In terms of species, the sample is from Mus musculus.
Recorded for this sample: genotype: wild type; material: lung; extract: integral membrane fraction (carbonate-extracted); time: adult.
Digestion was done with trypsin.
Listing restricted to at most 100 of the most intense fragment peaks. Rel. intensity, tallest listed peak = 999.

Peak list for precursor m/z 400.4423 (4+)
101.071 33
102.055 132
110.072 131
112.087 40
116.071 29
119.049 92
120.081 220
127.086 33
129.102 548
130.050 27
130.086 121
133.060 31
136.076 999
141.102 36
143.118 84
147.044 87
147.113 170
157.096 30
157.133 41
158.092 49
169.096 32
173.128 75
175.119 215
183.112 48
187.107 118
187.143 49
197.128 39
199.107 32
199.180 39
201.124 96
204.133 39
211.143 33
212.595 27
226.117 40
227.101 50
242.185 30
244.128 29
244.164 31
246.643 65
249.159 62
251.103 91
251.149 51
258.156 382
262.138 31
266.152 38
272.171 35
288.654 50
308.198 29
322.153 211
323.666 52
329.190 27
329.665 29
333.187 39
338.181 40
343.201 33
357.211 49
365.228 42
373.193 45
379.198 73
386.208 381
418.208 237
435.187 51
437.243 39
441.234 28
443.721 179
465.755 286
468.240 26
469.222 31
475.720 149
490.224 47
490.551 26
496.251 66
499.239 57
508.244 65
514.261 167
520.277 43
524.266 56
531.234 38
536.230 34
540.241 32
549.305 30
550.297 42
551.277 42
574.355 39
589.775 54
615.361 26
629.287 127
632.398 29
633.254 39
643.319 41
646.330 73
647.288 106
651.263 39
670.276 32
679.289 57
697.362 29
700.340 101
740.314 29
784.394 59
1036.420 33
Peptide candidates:
1) LKDYEDLREDM(+15.99)R | almost certain, 99%
Modified residues: oxidation on M11
Molecular formula: C66H107N19O25S
Calculated monoisotopic mass: 1597.7406 Da
Backbone bonds with an ion: 7 of 11
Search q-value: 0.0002
Source protein: Laminin subunit gamma-1 (Lamc1, P02468)
Protein's organism: Mus musculus
Measured neutral mass: 1597.740 Da
Order not fixed by the main ion series: L1-K2, L7-D10
Peaks accounted for: immonium Y at 136.076, y2-CH4SO at 258.156, y6-CH4SO++ at 386.208, y6++ at 418.208, y1 at 175.119, y2 at 322.153, y7-CH4SO++ at 443.721, int. EDLR at 514.261, y7++ at 475.720, immonium E at 102.055, y10-CH4SO++ at 647.288, y8-CH4SO++ at 508.244, y10++ at 679.289, y1-NH3 at 158.092, b3 at 357.211, b4 at 520.277, immonium R-NH3 at 112.087, y8-H2O++ at 531.234, int. KDYE at 536.230, y8++ at 540.241, y10-H2O++ at 670.276, b2 at 242.185